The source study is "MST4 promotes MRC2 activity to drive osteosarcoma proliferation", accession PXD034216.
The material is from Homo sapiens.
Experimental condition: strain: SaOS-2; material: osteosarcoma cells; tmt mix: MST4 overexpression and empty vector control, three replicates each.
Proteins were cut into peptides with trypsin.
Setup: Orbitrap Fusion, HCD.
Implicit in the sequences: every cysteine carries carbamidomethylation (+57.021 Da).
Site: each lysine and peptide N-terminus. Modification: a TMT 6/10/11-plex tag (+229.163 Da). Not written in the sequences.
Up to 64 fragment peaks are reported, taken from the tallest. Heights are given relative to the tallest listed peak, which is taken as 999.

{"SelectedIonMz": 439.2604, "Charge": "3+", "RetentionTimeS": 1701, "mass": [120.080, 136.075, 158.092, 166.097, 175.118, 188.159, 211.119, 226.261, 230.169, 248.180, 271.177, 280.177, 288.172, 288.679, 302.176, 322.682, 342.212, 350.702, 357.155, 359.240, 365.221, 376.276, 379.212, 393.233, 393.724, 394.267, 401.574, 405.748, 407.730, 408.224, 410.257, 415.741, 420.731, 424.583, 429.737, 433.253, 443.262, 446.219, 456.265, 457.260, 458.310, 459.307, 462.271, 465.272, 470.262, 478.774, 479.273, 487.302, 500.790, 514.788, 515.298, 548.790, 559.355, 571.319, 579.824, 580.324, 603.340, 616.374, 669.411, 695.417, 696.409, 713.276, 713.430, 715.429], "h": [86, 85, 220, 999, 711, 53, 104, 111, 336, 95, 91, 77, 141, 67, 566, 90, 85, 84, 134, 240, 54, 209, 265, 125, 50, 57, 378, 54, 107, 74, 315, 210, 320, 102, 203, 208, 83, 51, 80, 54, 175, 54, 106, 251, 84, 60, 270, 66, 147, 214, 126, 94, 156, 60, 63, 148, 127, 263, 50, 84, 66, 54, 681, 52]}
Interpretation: YHQVSLLAR, 0.80
Peak assignments: 136.075 is imm(Y), 158.092 is y1-NH3, 175.118 is y1, 230.169 is intact tag, 271.177 is y5-H2O^2, 342.212 is y3-NH3, 359.240 is y3, 379.212 is b4^2, 393.233 is b1, 433.253 is precursor-H2O^3, 462.271 is y8^2, 470.262 is b6-H2O^2, 479.273 is b6^2, 559.355 is y5